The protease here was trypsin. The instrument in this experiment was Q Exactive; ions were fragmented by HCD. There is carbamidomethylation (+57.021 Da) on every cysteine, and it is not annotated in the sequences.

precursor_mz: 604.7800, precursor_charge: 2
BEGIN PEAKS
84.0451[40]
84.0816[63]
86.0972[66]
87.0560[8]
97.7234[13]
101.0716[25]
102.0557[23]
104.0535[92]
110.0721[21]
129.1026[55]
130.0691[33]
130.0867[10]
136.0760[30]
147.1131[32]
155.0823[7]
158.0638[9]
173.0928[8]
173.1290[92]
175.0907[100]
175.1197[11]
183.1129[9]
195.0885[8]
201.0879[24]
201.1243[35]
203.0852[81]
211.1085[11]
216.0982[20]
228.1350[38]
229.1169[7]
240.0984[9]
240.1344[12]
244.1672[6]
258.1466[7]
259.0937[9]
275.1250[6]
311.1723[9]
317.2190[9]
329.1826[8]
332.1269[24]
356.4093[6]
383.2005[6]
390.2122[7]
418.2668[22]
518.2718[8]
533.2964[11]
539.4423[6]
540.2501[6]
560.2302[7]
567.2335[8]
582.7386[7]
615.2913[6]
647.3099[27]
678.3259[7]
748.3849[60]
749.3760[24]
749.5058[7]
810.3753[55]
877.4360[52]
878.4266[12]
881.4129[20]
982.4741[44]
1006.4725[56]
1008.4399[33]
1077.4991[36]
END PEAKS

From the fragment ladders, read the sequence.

At charge 2+, a precursor m/z of 604.7800 gives a neutral mass of 1207.545 Da.

In the y series, reading runs from the C-terminus and begins at water plus a proton (19.018):
y1 147.1131: +128.0953 = K
y3 317.2190: +170.1059 = a mass that would fit A + V, or G + L/I
y4 418.2668: +101.0478 = T
y5 533.2964: +115.0296 = D
y7 748.3849: +215.0885 = a mass that would fit N + T, or Q + S
y8 877.4360: +129.0511 = E
y9 1006.4725: +129.0365 = E
y10 1077.4991: +71.0266 = A
From the end of the y ladder to the whole peptide (MH+): 131.05 = M

Series: b; read from: N-terminus; start: a proton (1.007):
b2 203.0852: +202.0779 = a mass that would fit A + M, or D + S, or T + T
b3 332.1269: +129.0417 = E

From these steps alone: MAEE<gap 215.0885>DT<gap 170.1059>K.

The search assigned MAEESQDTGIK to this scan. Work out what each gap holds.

215.0885 = SQ (calculated 215.091)
170.1059 = GI (calculated 170.106)
Whole peptide: calculated 1207.539 Da, measured 1207.545.

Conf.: firm
Peak labels:
* 147.1131 = y1
* 317.2190 = y3
* 418.2668 = y4
* 533.2964 = y5
* 748.3849 = y7
* 877.4360 = y8
* 1006.4725 = y9
* 1077.4991 = y10
* 203.0852 = b2
* 332.1269 = b3
* 129.1026 = y1-H2O
* 130.0867 = y1-NH3
* 258.1466 = y5-H2O^2
* 175.0907 = a2
* 173.0928 = internal-AE-CO
* 201.0879 = internal-AE
* 216.0982 = internal-SQ
* 259.0937 = internal-EE
* 84.0451 = immonium E-H2O
* 84.0816 = immonium K-NH3
* 86.0972 = immonium L/I
* 101.0716 = immonium Q
* 102.0557 = immonium E
* 104.0535 = immonium M